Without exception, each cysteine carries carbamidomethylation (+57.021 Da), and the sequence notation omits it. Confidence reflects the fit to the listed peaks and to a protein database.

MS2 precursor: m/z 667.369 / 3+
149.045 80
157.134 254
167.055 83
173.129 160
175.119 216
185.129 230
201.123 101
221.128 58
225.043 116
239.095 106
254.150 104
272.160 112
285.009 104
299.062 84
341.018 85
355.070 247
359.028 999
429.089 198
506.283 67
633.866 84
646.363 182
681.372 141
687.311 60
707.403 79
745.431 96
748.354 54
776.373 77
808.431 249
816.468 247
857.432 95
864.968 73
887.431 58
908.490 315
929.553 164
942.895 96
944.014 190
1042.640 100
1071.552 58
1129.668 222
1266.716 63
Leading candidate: IASISDFHSLIAVSQQKR (0.99)
Elemental formula: C88H146N26O27 | Share of listed intensity explained: 54% | Bond coverage: 13 of 17 | Source protein: Regulatory protein cII (Partial) (FRAAL5440, Q0REN5) | Protein positions: 198-215 | Precursor neutral mass: 1999.085 Da
What each peak is: 157.134 (a2); 173.129 (internal SI-28); 175.119 (y1); 185.129 (b2); 201.123 (internal SI); 254.150 (b3-18); 272.160 (b3); 633.866 (y11(2+)); 646.363 (y5); 707.403 (y12(2+)); 745.431 (y6); 808.431 (y14(2+)); 816.468 (y7); 864.968 (y15(2+)); 908.490 (y16(2+)); 929.553 (y8); 944.014 (y17(2+)); 1042.640 (y9); 1071.552 (b10); 1129.668 (y10); 1266.716 (y11)

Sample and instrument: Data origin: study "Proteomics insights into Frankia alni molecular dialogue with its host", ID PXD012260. Organism of origin: Frankia alni ACN14a. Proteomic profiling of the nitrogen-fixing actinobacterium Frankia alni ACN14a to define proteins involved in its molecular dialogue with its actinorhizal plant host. Recorded for this sample: strain: ACN14a. The enzyme used for digestion was trypsin. Note that the instrument was Q Exactive.